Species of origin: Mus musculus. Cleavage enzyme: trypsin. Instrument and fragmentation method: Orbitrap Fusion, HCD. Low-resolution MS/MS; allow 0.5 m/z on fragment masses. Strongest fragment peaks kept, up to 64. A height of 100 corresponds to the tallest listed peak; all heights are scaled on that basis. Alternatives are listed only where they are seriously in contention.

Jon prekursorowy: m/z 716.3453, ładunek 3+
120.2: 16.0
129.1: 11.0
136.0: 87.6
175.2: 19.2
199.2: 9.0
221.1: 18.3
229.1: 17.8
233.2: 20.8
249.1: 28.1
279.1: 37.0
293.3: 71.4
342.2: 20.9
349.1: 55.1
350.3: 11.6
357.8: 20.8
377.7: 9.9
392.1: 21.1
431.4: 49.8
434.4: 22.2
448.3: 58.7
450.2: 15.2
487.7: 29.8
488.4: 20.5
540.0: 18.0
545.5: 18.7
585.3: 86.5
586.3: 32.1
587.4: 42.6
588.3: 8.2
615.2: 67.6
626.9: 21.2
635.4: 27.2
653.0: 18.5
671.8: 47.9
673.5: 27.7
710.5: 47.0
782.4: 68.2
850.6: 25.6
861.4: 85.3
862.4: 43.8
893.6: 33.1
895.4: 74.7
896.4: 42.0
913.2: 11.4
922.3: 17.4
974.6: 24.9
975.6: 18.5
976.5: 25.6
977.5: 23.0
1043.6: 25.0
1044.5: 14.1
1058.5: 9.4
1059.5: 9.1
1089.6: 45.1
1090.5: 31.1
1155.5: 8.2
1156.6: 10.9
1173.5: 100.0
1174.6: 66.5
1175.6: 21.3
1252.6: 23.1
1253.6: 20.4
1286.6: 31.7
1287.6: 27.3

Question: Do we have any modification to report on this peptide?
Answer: The answer is no.

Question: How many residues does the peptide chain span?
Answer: Residues: 17.

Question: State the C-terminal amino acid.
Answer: It is arginine (R).

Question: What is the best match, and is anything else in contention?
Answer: ESRFDFIYDLFEHVSSR, probability 99%

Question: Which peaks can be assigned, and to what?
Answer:
120.2,imm(F)
136.0,imm(Y)
175.2,y1 or y3++
293.3,y5++
349.1,y3
350.3,y3 iso1
431.4,y7++
448.3,y4
487.7,y8++
545.5,y9++
585.3,y5
586.3,y5 iso1
587.4,b9++
626.9,y10++
673.5,y16+++
710.5,precursor-H2O+++
782.4,b6
850.6,b13++
861.4,y7
862.4,y7 iso1
895.4,b7
896.4,b7 iso1
974.6,y8
975.6,y8 iso1
1058.5,b8
1089.6,y9
1090.5,y9 iso1
1155.5,b9-H2O
1173.5,b9
1174.6,b9 iso1
1252.6,y10
1253.6,y10 iso1
1286.6,b10
1287.6,b10 iso1